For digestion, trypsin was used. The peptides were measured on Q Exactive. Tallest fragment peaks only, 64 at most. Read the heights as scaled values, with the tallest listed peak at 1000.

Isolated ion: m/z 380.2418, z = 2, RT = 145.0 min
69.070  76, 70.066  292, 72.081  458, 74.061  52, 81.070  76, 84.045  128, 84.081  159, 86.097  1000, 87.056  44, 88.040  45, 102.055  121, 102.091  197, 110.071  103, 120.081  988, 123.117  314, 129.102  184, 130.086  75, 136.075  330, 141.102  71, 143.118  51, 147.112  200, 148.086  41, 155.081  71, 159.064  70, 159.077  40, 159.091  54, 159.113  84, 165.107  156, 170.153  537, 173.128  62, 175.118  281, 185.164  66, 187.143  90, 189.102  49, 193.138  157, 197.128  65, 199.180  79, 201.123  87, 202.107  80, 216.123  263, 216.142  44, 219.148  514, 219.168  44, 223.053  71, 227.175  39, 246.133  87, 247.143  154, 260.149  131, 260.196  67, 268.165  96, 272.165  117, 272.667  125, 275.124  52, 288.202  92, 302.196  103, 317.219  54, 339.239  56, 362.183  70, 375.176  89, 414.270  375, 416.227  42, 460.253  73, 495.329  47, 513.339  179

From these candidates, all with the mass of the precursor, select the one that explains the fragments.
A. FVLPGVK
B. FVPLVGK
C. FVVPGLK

Choose C, FVVPGLK. Count of matched b and y ions: 3 for A, 3 for B and 6 for C.

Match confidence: 99%
What each peak is: L/I immonium at 86.097; F immonium at 120.081; a2 at 219.148; V immonium at 72.081; y4 at 414.270; P immonium at 70.066; y1 at 147.112; y1-H2O at 129.102; y5 at 513.339; K-NH3 immonium at 84.081; b2 at 247.143; internal PGL at 268.165; y1-NH3 at 130.086; internal PG at 155.081; y2 at 260.196; internal VP at 197.128; y3 at 317.219